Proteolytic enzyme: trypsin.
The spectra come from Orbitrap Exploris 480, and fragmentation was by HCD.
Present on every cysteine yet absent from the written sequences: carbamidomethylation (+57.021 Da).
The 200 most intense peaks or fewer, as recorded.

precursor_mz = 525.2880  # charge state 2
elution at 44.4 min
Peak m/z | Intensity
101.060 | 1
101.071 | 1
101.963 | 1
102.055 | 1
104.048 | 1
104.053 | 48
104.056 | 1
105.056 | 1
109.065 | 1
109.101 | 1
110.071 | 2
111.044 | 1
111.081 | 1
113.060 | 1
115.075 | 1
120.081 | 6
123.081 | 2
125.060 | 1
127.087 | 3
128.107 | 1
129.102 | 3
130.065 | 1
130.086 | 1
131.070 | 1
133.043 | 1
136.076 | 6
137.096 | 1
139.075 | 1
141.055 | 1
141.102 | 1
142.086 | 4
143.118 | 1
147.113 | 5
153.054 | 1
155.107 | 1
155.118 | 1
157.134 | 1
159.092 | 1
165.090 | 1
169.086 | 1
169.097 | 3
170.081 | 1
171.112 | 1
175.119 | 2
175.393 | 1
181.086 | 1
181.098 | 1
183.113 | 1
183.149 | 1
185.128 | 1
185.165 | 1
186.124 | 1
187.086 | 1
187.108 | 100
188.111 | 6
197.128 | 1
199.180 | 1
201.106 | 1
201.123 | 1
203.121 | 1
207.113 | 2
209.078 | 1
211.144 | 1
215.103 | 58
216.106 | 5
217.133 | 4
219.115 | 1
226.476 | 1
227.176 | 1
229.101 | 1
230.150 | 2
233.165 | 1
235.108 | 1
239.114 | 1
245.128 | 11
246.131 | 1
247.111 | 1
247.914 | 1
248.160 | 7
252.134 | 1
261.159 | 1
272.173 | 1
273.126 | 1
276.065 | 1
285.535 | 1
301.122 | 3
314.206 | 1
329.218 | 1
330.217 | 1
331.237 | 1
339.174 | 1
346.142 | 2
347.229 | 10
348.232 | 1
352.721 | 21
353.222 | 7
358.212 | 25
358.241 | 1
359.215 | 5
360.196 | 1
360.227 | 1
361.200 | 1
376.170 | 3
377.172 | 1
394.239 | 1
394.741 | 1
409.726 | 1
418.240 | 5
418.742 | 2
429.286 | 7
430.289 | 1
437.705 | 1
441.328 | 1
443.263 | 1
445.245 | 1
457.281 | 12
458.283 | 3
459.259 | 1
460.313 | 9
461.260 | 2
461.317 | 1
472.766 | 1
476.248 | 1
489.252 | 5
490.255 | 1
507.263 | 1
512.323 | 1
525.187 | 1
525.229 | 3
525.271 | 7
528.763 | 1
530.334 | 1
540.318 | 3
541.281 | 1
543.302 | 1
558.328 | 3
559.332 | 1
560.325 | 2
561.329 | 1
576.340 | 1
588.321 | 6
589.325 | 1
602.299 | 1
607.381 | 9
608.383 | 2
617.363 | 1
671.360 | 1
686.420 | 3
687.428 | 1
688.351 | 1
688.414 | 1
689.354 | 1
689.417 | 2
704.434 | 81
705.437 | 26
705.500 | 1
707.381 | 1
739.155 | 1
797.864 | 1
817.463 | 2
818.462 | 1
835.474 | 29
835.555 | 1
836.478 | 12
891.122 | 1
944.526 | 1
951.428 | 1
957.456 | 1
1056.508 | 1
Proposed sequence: DVMPFLVTK
Estimated confidence: high
Modified residues: none; Residues whose order the peaks leave open: D1-V2
Annotation: 104.05 [imm. M] | 105.06 [imm. M isotope] | 120.08 [imm. F] | 129.10 [y1-H2O] | 130.09 [y1-NH3] | 147.11 [y1] | 183.11 [int. VT-H2O] | 187.11 [a2] | 188.11 [a2 isotope] | 201.11 [int. MP-CO] | 201.12 [int. VT] | 215.10 [b2] | 216.11 [b2 isotope] | 217.13 [int. PF-CO] | 229.10 [int. MP] | 230.15 [y2-H2O] | 233.17 [int. FL-CO] | 245.13 [int. PF] | 246.13 [int. PF isotope] | 248.16 [y2] | 261.16 [int. FL] | 314.21 [int. LVT] | 329.22 [y3-H2O] | 346.14 [b3] | 347.23 [y3] | 348.23 [y3 isotope] | 352.72 [y6++] | 353.22 [y6++ isotope] | 358.21 [int. PFL] | 359.22 [int. PFL isotope] | 360.23 [int. FLV] | 376.17 [int. MPF] | 377.17 [int. MPF isotope] | 409.73 [y7-NH3++] | 418.24 [y7++] | 418.74 [y7++ isotope] | 457.28 [int. PFLV] | 458.28 [int. PFLV isotope] | 459.26 [y8-NH3++] | 460.31 [y4] | 461.32 [y4 isotope] | 489.25 [int. MPFL] | 490.26 [int. MPFL isotope] | 558.33 [int. PFLVT] | 559.33 [int. PFLVT isotope] | 607.38 [y5] | 608.38 [y5 isotope] | 686.42 [y6-H2O] | 687.43 [y6-H2O isotope] | 704.43 [y6] | 705.44 [y6 isotope] | 817.46 [y7-H2O] | 818.46 [y7-H2O isotope] | 835.47 [y7] | 836.48 [y7 isotope]